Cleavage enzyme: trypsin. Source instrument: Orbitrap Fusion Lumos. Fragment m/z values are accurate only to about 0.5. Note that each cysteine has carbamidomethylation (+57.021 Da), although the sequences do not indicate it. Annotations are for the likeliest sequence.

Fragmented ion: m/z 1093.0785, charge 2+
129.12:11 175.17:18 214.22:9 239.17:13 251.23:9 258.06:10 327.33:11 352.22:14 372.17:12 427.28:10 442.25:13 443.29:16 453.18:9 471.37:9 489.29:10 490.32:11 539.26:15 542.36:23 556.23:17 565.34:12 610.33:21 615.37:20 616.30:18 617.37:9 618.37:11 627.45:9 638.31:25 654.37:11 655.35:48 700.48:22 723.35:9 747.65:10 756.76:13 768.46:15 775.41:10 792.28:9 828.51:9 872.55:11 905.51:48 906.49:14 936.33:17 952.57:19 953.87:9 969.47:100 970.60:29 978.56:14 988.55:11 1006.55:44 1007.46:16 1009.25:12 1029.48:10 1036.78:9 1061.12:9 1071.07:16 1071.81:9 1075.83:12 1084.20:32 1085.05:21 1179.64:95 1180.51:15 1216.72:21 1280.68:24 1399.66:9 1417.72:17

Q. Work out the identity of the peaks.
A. 175.17: y(1) +R, 775.41: y(6), 969.47: y(8) +PP, 1179.64: y(10) +PL, 1280.68: y(11) +T, 1417.72: y(12) +H, 1036.78: y(18)^2+, 442.25: b(4), 556.23: b(5) +N, 655.35: b(6) +V, 768.46: b(7) +I, 905.51: b(8) +H, 1006.55: b(9) +T, 1216.72: b(11) +PL, 539.26: b(5)-NH3, 638.31: b(6)-NH3, 988.55: b(9)-H2O, 627.45: a(6), 978.56: a(9), 872.55: y(7) or y(15)^2+, 1084.20: prec-H2O^2+, 906.49: b(8) isotope, 970.60: y(8) isotope, 1007.46: b(9) isotope, 1180.51: y(10) isotope

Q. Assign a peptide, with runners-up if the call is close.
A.
1) IAEQNVIHTPLPPGQQWTR: near certain

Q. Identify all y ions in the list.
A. y1, y6, y8, y10, y11, y12 and y18.

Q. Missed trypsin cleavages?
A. No missed cleavages.

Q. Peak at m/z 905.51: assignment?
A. The peak at m/z 905.51 is assigned to b(8), which represents the first 8 residues (IAEQNVIH), charge 1+.